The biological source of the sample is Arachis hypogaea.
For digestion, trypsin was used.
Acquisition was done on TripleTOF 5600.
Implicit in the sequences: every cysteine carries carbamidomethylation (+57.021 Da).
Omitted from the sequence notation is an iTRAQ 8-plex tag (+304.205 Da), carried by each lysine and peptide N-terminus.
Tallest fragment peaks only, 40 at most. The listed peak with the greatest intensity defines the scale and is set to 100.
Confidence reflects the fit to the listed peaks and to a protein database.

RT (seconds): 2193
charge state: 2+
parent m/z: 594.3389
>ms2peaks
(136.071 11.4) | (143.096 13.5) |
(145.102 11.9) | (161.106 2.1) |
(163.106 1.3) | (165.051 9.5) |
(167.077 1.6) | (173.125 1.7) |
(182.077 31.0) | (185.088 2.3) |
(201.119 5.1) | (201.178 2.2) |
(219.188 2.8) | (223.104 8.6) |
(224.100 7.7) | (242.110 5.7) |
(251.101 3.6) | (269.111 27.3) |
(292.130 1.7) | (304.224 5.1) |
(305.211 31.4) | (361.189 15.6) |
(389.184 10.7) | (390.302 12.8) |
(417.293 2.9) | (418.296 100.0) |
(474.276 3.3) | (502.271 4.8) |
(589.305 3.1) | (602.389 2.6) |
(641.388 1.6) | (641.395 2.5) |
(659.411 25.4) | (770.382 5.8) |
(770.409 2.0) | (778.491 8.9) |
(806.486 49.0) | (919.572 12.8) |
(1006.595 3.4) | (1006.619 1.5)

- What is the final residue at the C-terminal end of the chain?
  Tyrosine (Y).

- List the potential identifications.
  IPSGFISY
Chance of being right: 98%

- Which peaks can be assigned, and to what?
  251.10,y2-H2O
269.11,y2
292.13,SGF internal
389.18,PSGF internal
390.30,a1
418.30,b1
502.27,PSGFI internal
589.31,PSGFIS internal
602.39,b3
641.40,b4-H2O
659.41,b4
770.38,y7
778.49,a5
806.49,b5
919.57,b6
1006.60,b7